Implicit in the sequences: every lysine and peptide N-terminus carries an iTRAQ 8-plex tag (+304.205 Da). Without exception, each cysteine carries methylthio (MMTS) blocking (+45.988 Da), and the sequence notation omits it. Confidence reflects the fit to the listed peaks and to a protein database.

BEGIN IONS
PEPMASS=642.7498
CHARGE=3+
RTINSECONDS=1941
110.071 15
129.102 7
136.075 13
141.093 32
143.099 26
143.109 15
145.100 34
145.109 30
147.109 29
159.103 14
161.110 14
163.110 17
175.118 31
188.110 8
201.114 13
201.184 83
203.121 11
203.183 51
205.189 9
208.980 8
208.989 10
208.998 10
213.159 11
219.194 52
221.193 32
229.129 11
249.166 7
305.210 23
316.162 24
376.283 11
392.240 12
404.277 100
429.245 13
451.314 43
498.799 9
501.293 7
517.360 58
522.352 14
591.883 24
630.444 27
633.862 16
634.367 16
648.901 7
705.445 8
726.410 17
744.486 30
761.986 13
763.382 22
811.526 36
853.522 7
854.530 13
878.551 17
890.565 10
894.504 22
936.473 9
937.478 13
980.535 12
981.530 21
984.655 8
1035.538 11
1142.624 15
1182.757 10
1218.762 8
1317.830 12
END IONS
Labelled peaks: y1 at 451.314, y3 at 984.655, y5 at 1182.757, y5 2+ at 591.883, y6 2+ at 648.901, y7 2+ at 705.445, y8 2+ at 761.986, b1 at 404.277, b2 at 517.360, b3 at 630.444, b4 at 744.486, a1 at 376.283, whole tag at 305.210
Likeliest peptide: VIINPTTKK [probable, 90%]
Mods: only the fixed ones | Chemical formula: C67[13C]21H156N21[15N]3O22 | Theoretical neutral mass: 1925.2442 Da | Matched intensity: 28% | Bond coverage: 6 of 8 | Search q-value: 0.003 | Measured neutral mass: 1925.228 Da | Stretches of unproven order: P5-T6, T7-K8

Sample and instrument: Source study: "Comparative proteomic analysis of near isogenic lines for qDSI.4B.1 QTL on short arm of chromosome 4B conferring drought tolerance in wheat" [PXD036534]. The sample originates from Triticum aestivum. Sample conditions: strain: near-isogenic line pair qDSI.4B.1-8; material: flag leaf; time: 7 days after anthesis; fraction: 8. Proteins were cut into peptides with trypsin. Source instrument: Q Exactive HF.